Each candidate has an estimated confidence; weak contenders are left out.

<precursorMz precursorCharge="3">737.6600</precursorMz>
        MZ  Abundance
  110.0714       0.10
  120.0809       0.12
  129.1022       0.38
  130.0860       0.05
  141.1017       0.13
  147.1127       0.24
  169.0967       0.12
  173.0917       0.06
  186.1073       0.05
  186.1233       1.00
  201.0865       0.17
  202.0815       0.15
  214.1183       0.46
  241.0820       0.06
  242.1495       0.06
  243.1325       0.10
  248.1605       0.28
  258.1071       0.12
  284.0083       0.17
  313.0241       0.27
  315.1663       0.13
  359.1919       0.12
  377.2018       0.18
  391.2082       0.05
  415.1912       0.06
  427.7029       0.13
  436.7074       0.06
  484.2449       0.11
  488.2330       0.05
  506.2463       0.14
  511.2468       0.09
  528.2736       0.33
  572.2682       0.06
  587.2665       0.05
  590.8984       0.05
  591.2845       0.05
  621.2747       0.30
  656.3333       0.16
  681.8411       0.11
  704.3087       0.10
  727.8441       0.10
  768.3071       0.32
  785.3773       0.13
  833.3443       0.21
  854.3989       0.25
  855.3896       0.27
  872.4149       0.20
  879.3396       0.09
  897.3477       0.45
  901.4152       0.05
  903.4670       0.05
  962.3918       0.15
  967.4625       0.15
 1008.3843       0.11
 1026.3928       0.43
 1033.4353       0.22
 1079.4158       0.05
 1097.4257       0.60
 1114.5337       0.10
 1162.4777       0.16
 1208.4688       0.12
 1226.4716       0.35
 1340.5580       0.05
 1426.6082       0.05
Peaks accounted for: y1 at 147.1127, y2 at 248.1605, y3 at 377.2018, y4 at 506.2463, y5 at 621.2747, y6 at 768.3071, y7 at 897.3477, y8 at 1026.3928, y9 at 1097.4257, y10 at 1226.4716, b2 at 214.1183, b4 at 415.1912, b5 at 528.2736, b6 at 656.3333, b7 at 785.3773, b8 at 872.4149, b10 at 1114.5337, y1-H2O at 129.1022, y1-NH3 at 130.0860, y3-H2O at 359.1919, y4-H2O at 488.2330, y6-CH4SO at 704.3087, y7-H2O at 879.3396, y8-CH4SO at 962.3918, y8-H2O at 1008.3843, y9-CH4SO at 1033.4353, y9-H2O at 1079.4158, y10-CH4SO at 1162.4777, y10-H2O at 1208.4688, y14-H2O^2 at 833.3443, b5-NH3 at 511.2468, b8-H2O at 854.3989, b8-NH3 at 855.3896, a2 at 186.1233, int. EA-CO at 173.0917, int. EA at 201.0865, int. SN at 202.0815, int. LQ at 242.1495, int. LE at 243.1325, int. QE at 258.1071, int. SNL at 315.1663
Interpretation: NVSNLQESLEAEEM[Oxidation]DEETK
How sure: secure, 99%
Mods: oxidation on M14 | Calculated mass: 2209.9533 Da | Error: +2.2 ppm | Matched intensity: 81% | Taxon: Homo sapiens | Order taken from the database: N1-V2, S3-N4

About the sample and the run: Sample species: Homo sapiens. Precursors were fragmented using HCD.